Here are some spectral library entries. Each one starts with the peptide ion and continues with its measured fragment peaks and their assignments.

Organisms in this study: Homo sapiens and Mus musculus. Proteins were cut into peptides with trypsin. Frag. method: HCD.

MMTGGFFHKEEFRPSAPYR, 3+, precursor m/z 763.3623
peak(110.071, 26) (imm H)
peak(112.615, 36)
peak(112.670, 35)
peak(120.080, 32) (imm F)
peak(129.102, 21)
peak(142.069, 49)
peak(175.118, 91) (y1)
peak(187.090, 268)
peak(190.072, 61)
peak(216.096, 16) (int(TGG))
peak(233.095, 31) (int(MT))
peak(235.063, 19)
peak(235.093, 351) (a2)
peak(263.088, 160) (b2)
peak(364.135, 31) (b3)
peak(497.267, 163) (y8 2+)
peak(506.260, 19)
peak(555.284, 25)
peak(555.617, 37)
peak(561.788, 49) (y9 2+)
peak(604.302, 34)
peak(623.312, 42)
peak(623.648, 57)
peak(626.308, 70) (y10 2+)
peak(642.319, 125) (y16 3+)
peak(670.006, 38)
peak(670.332, 95)
peak(676.003, 404) (y17 3+)
peak(690.357, 225) (y6)
peak(713.679, 21)
peak(714.010, 37)
peak(719.682, 175) (y18 3+)
peak(735.404, 24)
peak(745.399, 75)
peak(750.367, 25) (y12-NH3 2+)
peak(751.359, 22)
peak(753.858, 39)
peak(757.358, 118) (prec-H2O 3+)
peak(758.886, 189) (y12 2+)
peak(799.859, 27) (b13 2+)
peak(823.905, 25) (y13-NH3 2+)
peak(832.422, 204) (y13 2+)
peak(904.414, 17)
peak(905.956, 104) (y14 2+)
peak(925.942, 23)
peak(934.465, 171) (y15 2+)
peak(954.464, 51) (y16-NH3 2+)
peak(962.975, 454) (y16 2+)
peak(963.743, 18)
peak(974.489, 27)
peak(991.480, 32)
peak(993.524, 19) (y8)
peak(1004.491, 42) (y17-H2O 2+)
peak(1004.988, 124) (y17-NH3 2+)
peak(1013.500, 999) (y17 2+)
peak(1033.464, 27)
peak(1057.484, 19) (b18 2+)
peak(1070.511, 32) (y18-NH3 2+)
peak(1079.025, 192) (y18 2+)
peak(1080.000, 83)
peak(1166.492, 17)
peak(1234.574, 18) (y10-NH3)
peak(1295.550, 25) (b11)
peak(1362.674, 20) (y11-NH3)
Certainty: 99%

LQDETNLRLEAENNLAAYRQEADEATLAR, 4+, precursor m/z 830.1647
peak(110.071, 15)
peak(114.012, 15)
peak(114.023, 39)
peak(114.048, 17)
peak(114.060, 49)
peak(114.097, 26)
peak(120.081, 17)
peak(129.102, 29)
peak(131.118, 151)
peak(136.076, 17) (imm Y)
peak(175.118, 25) (y1)
peak(208.097, 25)
peak(214.155, 16) (a2)
peak(225.123, 68) (b2-NH3)
peak(242.150, 148) (b2)
peak(244.092, 30) (int(QD))
peak(357.175, 34) (b3)
peak(660.368, 39) (y6)
peak(711.847, 15) (y12 2+)
peak(747.373, 76) (y13 2+)
peak(775.387, 14) (y7)
peak(782.890, 181) (y14 2+)
peak(793.381, 20)
peak(797.391, 71)
peak(797.641, 79)
peak(812.388, 30) (b14-NH3 2+)
peak(821.404, 49)
peak(821.654, 26)
peak(825.907, 17) (prec-NH3 4+)
peak(826.160, 15) (prec-NH3 4+ 13C)
peak(826.400, 25)
peak(835.425, 27) (y22 3+)
peak(839.428, 45) (y15 2+)
peak(873.110, 19) (y23 3+)
peak(873.456, 30)
peak(896.452, 44) (y16 2+)
peak(905.436, 14)
peak(911.130, 51) (y24 3+)
peak(944.812, 133) (y25 3+)
peak(953.473, 68) (y17 2+)
peak(981.823, 18)
peak(982.180, 30)
peak(982.466, 28)
peak(987.827, 170) (y26 3+)
peak(1014.486, 14)
peak(1017.997, 26) (y18 2+)
peak(1018.481, 23)
peak(1020.172, 34)
peak(1020.498, 113)
peak(1021.478, 16) (b18-NH3 2+)
peak(1025.483, 25)
peak(1025.869, 44)
peak(1026.170, 999) (y27 3+)
peak(1027.136, 36)
peak(1053.519, 55) (y19 2+)
peak(1057.506, 42)
peak(1062.861, 31)
peak(1063.181, 228)
peak(1068.854, 158) (y28 3+)
peak(1072.522, 18)
peak(1118.025, 16) (y20 2+)
peak(1118.506, 21)
peak(1174.573, 20) (y21 2+)
peak(1209.071, 17)
Certainty: 99%

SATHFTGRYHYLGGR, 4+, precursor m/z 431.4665
peak(110.071, 999) (imm H)
peak(120.081, 193) (imm F)
peak(129.066, 131)
peak(129.102, 340)
peak(130.086, 110)
peak(131.081, 694) (a2)
peak(136.076, 852) (imm Y)
peak(147.076, 230)
peak(147.113, 187)
peak(159.076, 259) (b2)
peak(167.094, 82)
peak(173.092, 71) (int(AT))
peak(175.071, 116)
peak(175.119, 235) (y1)
peak(177.101, 78)
peak(195.090, 101)
peak(217.648, 68)
peak(233.127, 81)
peak(239.113, 233) (int(TH))
peak(249.160, 66)
peak(258.142, 84)
peak(274.187, 295)
peak(281.489, 132)
peak(289.162, 598) (y3)
peak(330.676, 81)
peak(331.197, 261)
peak(347.703, 143)
peak(370.118, 64)
peak(372.530, 107)
peak(386.200, 68)
peak(387.188, 111)
peak(394.708, 77)
peak(402.246, 334) (y4)
peak(428.233, 94)
peak(450.236, 97)
peak(488.581, 435) (y12 3+)
peak(496.909, 66)
peak(497.245, 89)
peak(505.261, 69)
peak(522.263, 205) (y13 3+)
peak(539.778, 108) (y9 2+)
peak(546.283, 88)
peak(556.774, 70)
peak(558.288, 126)
peak(559.311, 99)
peak(563.254, 73)
peak(565.317, 114)
peak(565.778, 253)
peak(570.773, 102) (b10-H2O 2+)
peak(579.779, 194) (b10 2+)
peak(581.793, 70) (y10-NH3 2+)
peak(590.304, 355) (y10 2+)
peak(614.333, 99)
peak(615.291, 120)
peak(635.328, 102)
peak(655.329, 108) (y11-NH3 2+)
peak(663.839, 868) (y11 2+)
peak(715.398, 76)
peak(717.385, 88)
peak(718.391, 104)
peak(732.367, 65) (y12 2+)
peak(734.379, 67)
peak(762.372, 66)
peak(878.461, 159)
Certainty: 99%

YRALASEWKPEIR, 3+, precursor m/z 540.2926
peak(110.071, 231)
peak(120.081, 98)
peak(129.102, 904)
peak(130.086, 68)
peak(136.076, 546) (imm Y)
peak(147.113, 146)
peak(159.091, 395) (imm W)
peak(169.133, 117)
peak(173.128, 57)
peak(175.119, 184) (y1)
peak(183.149, 102)
peak(187.144, 87)
peak(197.128, 83)
peak(201.124, 75)
peak(204.134, 263)
peak(211.143, 97)
peak(216.097, 84)
peak(235.144, 77)
peak(251.102, 157)
peak(251.150, 85)
peak(257.653, 98) (y4 2+)
peak(279.097, 112)
peak(288.203, 219) (y2)
peak(291.725, 104)
peak(298.155, 105)
peak(319.161, 211)
peak(379.208, 213)
peak(383.235, 62)
peak(402.246, 112)
peak(414.740, 58) (y6 2+)
peak(430.192, 146)
peak(448.203, 332)
peak(477.245, 77)
peak(482.765, 130)
peak(492.294, 155)
peak(514.298, 999) (y4)
peak(547.270, 376)
peak(575.322, 62)
peak(579.324, 63)
peak(581.267, 108)
peak(610.440, 66)
peak(615.351, 61)
peak(630.420, 62)
peak(642.396, 138) (y5)
peak(644.352, 190) (b6-H2O)
peak(662.360, 379) (b6)
peak(667.341, 74)
peak(680.372, 213)
peak(694.348, 82)
peak(710.332, 251)
peak(729.394, 173)
peak(763.413, 130) (a7)
peak(768.394, 145)
peak(791.404, 582) (b7)
peak(825.362, 480)
peak(828.469, 149) (y6)
peak(840.556, 70)
peak(867.464, 89)
peak(908.483, 171)
peak(910.443, 64)
peak(949.483, 160) (a8)
peak(964.517, 129)
peak(977.483, 307) (b8)
peak(1007.481, 62)
Certainty: 99%

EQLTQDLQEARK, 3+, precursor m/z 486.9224
peak(119.082, 88)
peak(120.081, 109)
peak(129.066, 493)
peak(129.102, 999) (y1-H2O)
peak(136.076, 149)
peak(143.117, 189)
peak(147.113, 119) (y1)
peak(157.097, 324)
peak(171.113, 104)
peak(171.149, 258)
peak(175.120, 182)
peak(187.145, 99)
peak(195.077, 102)
peak(197.129, 101)
peak(199.145, 118)
peak(212.103, 220)
peak(215.140, 94)
peak(230.114, 161) (a2)
peak(240.098, 545) (b2-H2O)
peak(244.093, 101)
peak(256.166, 258)
peak(258.108, 141) (b2)
peak(277.836, 234)
peak(307.668, 84) (y5-NH3 2+)
peak(308.161, 118)
peak(320.850, 138)
peak(345.142, 119) (int(TQD))
peak(372.723, 92) (y6 2+)
peak(374.251, 164) (y3)
peak(430.236, 132) (y7 2+)
peak(446.232, 111)
peak(454.228, 104) (b4-H2O)
peak(483.652, 117)
peak(485.260, 164) (y8-H2O 2+)
peak(494.265, 237) (y8 2+)
peak(496.749, 86)
peak(503.299, 255) (y4)
peak(516.256, 134)
peak(531.265, 84)
peak(532.265, 249)
peak(544.788, 694) (y9 2+)
peak(551.774, 479)
peak(553.769, 117)
peak(557.784, 97)
peak(571.785, 130)
peak(580.287, 107)
peak(580.797, 90)
peak(581.802, 143)
peak(588.808, 100)
peak(592.814, 79) (y10-NH3 2+)
peak(596.809, 89)
peak(601.315, 656)
peak(602.802, 142)
peak(614.332, 144) (y5-NH3)
peak(630.332, 85)
peak(631.349, 439) (y5)
peak(646.348, 133)
peak(650.843, 472)
peak(652.336, 178)
peak(736.360, 131)
peak(744.440, 206) (y6)
peak(859.463, 409) (y7)
peak(860.456, 226)
peak(987.513, 108) (y8)
Certainty: 99%